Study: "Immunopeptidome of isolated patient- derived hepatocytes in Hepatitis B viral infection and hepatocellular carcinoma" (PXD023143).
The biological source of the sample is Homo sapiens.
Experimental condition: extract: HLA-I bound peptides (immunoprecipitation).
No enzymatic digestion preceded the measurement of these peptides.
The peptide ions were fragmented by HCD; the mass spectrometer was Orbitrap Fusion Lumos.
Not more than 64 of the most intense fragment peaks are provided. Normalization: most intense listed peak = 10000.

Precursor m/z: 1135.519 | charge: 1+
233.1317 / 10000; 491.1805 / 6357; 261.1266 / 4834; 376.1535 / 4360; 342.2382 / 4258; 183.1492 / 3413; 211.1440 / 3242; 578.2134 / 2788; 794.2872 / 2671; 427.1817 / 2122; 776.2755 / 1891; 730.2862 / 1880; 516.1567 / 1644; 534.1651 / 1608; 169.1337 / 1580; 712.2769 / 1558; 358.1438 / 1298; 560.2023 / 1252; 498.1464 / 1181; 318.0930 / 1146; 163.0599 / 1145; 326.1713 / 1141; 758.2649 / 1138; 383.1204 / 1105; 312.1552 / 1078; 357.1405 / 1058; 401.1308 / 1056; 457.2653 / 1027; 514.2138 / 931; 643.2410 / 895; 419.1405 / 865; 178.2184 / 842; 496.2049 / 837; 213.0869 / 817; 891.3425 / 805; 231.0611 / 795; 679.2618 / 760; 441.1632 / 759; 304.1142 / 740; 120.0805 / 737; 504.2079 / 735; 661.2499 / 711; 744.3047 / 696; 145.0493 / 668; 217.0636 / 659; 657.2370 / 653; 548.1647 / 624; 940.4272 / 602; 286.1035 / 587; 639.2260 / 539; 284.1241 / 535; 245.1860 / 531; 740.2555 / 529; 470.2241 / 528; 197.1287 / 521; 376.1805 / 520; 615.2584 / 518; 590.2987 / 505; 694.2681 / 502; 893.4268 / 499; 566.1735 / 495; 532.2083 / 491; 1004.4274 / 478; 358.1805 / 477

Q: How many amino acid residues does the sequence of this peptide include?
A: Peptide length = 10 residues.

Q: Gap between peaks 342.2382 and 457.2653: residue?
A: Between the peaks lies a gap of 115.0271, matching aspartate (D), for which the residue mass is 115.0269.

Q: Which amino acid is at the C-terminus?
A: Leucine or isoleucine, L/I.

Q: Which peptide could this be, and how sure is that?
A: M[Oxidation]IDDSTDPIL
Estimated confidence: almost certain
Other possibilities: none in contention

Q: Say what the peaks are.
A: int PI-CO = 183.1492; b2-CH4SO = 197.1287; int PI = 211.1440; int DP = 213.0869; int DD = 231.0611; a2 = 233.1317; y2 = 245.1860; b2 = 261.1266; int DST-H2O = 286.1035; int DST = 304.1142; b3-CH4SO = 312.1552; int DDS = 318.0930; int DPI = 326.1713; y3 = 342.2382; b3 = 376.1535; int DDST = 419.1405; b4-CH4SO = 427.1817; y4 = 457.2653; b4 = 491.1805; b5-CH4SO = 514.2138; b5-H2O = 560.2023; b5 = 578.2134; b6-CH4SO = 615.2584; b6-H2O = 661.2499; b6 = 679.2618; b7-CH4SO = 730.2862; b7-H2O = 776.2755; b7 = 794.2872; b8 = 891.3425; b9-CH4SO = 940.4272; b9 = 1004.4274

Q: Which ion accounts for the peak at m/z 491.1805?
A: Assignment for m/z 491.1805: b4, i.e. the first 4 residues (MIDD), charge 1+.

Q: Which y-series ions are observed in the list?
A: y2, y3 and y4.